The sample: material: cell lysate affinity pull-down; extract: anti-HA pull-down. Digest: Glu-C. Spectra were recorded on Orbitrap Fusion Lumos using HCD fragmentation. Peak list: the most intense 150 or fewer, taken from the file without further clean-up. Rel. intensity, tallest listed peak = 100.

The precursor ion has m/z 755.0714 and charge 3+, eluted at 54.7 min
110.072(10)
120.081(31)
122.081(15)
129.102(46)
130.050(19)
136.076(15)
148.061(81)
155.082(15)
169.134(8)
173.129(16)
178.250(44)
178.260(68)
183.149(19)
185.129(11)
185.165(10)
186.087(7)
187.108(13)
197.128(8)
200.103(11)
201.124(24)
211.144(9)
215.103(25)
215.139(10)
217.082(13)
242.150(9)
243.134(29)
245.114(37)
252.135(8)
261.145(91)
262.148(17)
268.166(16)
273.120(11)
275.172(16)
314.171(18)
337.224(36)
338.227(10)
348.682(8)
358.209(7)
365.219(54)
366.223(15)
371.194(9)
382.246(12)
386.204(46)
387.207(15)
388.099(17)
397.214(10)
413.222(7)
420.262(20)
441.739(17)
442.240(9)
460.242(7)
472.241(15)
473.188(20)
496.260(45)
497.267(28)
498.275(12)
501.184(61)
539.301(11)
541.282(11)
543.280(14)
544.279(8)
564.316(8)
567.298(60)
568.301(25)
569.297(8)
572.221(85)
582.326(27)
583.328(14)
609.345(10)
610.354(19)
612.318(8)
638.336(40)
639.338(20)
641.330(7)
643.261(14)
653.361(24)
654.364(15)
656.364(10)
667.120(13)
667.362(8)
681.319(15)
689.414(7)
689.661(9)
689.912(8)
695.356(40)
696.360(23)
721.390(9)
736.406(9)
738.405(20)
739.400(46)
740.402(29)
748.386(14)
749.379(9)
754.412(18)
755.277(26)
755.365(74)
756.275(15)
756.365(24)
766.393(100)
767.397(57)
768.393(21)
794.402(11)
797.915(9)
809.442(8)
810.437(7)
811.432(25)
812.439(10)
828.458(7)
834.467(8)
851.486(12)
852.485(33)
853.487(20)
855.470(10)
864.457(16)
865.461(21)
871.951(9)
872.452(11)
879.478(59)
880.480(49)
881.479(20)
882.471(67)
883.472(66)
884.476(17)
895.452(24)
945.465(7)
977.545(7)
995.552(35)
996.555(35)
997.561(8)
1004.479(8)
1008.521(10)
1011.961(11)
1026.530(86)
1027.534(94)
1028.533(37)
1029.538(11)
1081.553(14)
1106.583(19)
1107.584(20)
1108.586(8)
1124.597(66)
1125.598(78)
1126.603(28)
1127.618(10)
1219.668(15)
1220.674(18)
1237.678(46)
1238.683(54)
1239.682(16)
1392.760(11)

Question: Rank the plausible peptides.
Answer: LSGQPVATGALELPGPLMAAGALE (confidence 0.99)

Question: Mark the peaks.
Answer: 1027.53: y11 13C | 261.15: y2 | 1026.53: y11 | 148.06: y1 | 1125.60: b12 13C | 882.47: b10 | 1124.60: b12 | 883.47: b10 13C | 567.30: int. PGPLMA | 1238.68: b13 13C | 365.22: int. LPGP | 1237.68: b13 | 386.20: b4 | 496.26: int. PGPLM | 1028.53: y11 13C2 | 995.55: b11 | 996.56: b11 13C | 243.13: y2-H2O | 497.27: int. PGPLM 13C | 1126.60: b12 13C2 | 582.33: b6 | 811.43: b9 | 568.30: int. PGPLMA 13C | 201.12: b2 | 653.36: b7 | 1107.58: b12-H2O 13C | 1106.58: b12-H2O | 130.05: y1-H2O | 314.17: y3-H2O | 1220.67: b13-H2O 13C | 884.48: b10 13C2 | 262.15: y2 13C | 268.17: int. PVA | 864.46: b10-H2O | 173.13: a2 | 1239.68: b13 13C2 | 1219.67: b13-H2O | 387.21: int. LMAA | 366.22: int. LPGP 13C | 654.36: b7 13C | 583.33: b6 13C | 872.45: y9 | 794.40: b9-NH3 | 273.12: int. SGQ | 1029.54: y11 13C3 | 200.10: int. AAG | 541.28: int. PLMAAG | 812.44: b9 13C | 1008.52: y11-H2O | 242.15: int. GAL | 371.19: y4-H2O | 736.41: b8-H2O | 997.56: b11 13C2 | 252.14: int. PGP | 1108.59: b12-H2O 13C2 | 564.32: b6-H2O | 460.24: y5 | 977.55: b11-H2O | 358.21: a4 | 413.22: int. PLMA

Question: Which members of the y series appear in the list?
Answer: y1, y2, y5, y9 and y11.

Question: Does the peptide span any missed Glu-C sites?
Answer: 1 found, after E12.